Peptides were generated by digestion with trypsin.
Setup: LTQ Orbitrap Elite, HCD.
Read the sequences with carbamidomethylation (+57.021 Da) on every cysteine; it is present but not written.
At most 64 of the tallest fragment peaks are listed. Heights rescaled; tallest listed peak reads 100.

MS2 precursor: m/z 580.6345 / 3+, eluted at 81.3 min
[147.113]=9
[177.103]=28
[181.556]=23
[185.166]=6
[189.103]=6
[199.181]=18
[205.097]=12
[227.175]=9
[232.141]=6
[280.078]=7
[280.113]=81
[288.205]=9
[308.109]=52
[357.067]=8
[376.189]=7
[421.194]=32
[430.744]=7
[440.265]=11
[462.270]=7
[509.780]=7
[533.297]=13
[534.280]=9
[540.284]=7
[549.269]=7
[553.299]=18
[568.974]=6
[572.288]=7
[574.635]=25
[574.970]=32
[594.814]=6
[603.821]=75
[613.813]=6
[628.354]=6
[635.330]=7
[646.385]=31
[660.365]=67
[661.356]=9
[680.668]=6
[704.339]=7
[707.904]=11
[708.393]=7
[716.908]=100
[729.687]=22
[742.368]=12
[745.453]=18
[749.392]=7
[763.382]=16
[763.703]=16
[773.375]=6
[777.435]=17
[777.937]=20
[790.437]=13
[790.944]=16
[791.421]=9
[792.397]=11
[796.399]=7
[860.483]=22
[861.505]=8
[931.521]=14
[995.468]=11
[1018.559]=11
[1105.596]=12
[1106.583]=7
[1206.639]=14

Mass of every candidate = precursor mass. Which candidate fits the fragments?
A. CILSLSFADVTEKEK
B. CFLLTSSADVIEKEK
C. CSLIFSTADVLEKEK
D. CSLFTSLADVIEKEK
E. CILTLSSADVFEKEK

It's B: CFLLTSSADVIEKEK.

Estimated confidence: 99%
Peak annotations: y1 at 147.113, a2 at 280.113, b2 at 308.109, b3 at 421.194, y7²⁺ at 430.744, y9²⁺ at 509.780, y4 at 533.297, b4 at 534.280, y10²⁺ at 553.299, prec-H2O³⁺ at 574.635, prec-NH3³⁺ at 574.970, y11-H2O²⁺ at 594.814, y11²⁺ at 603.821, b5 at 635.330, y5 at 646.385, y12²⁺ at 660.365, y13-H2O²⁺ at 707.904, y13-NH3²⁺ at 708.393, y13²⁺ at 716.908, y6 at 745.453, y14²⁺ at 790.437, y14²⁺ iso1 at 790.944, y7 at 860.483, y8 at 931.521, b9 at 995.468, y9 at 1018.559, y10 at 1105.596, y11 at 1206.639